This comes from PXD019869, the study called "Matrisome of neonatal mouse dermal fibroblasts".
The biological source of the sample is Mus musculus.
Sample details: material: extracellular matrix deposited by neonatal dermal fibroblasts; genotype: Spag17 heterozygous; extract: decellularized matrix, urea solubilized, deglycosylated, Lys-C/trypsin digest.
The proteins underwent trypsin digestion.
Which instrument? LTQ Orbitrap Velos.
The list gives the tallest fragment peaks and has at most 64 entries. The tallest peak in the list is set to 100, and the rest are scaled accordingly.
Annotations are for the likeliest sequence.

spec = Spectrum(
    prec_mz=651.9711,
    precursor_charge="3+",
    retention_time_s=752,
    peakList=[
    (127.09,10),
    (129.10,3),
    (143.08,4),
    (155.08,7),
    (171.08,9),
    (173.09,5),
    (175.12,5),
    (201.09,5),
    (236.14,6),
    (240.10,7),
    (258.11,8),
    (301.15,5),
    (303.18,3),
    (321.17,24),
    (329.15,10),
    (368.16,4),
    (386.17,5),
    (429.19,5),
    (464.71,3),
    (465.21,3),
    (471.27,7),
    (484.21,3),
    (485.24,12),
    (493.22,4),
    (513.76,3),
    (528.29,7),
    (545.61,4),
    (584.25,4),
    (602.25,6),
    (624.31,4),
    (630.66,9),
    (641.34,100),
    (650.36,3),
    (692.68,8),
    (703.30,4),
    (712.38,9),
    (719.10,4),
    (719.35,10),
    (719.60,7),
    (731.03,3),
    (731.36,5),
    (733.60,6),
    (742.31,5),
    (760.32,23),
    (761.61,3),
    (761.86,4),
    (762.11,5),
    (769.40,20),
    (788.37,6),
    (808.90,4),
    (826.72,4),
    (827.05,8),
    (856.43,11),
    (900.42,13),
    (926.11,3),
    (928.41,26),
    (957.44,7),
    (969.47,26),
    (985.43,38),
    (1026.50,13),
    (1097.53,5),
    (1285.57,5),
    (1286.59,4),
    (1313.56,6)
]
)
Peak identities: y1 = 175.12; y3 = 303.18; y5 = 471.27; y5^2 = 236.14; y6 = 528.29; y7 = 641.34; y7^2 = 321.17; y8 = 712.38; y9 = 769.40; y10 = 856.43; y11 = 969.47; y11^2 = 485.24; y12 = 1026.50; y12^2 = 513.76; y13 = 1097.53; b6 = 602.25; b7 = 703.30; b8 = 760.32; b9^2 = 429.19; b10 = 928.41; b10^2 = 464.71; b11 = 985.43; b11^2 = 493.22; b15 = 1313.56; y7-NH3 = 624.31; b11-H2O^2 = 484.21; a10 = 900.42; a11 = 957.44; a15 = 1285.57; internal GP-CO = 127.09; internal GP[+15.9949]-CO = 143.08; internal GP = 155.08; internal GP[+15.9949] = 171.08; internal P[+15.9949]S-CO = 173.09; internal P[+15.9949]S = 201.09; internal GP[+15.9949]S-H2O = 240.10; internal GP[+15.9949]S = 258.11; internal AGP[+15.9949]S = 329.15; b10^2+i = 465.21
Candidate peptides: {"SGDRGETGPAGP[+15.9949]SGAP[+15.9949]GPAGAR": 0.90}
Modifications: oxidation on P12 and oxidation on P16; Molecular formula: C77H124N28O32; Mass error: -1.1 ppm; Share of listed intensity explained: 79%; Bond coverage: 14 of 21; Organism: Mus musculus; Observed mass: 1952.891 Da; Order taken from the database: S1-E6, P18-A19, G20-A21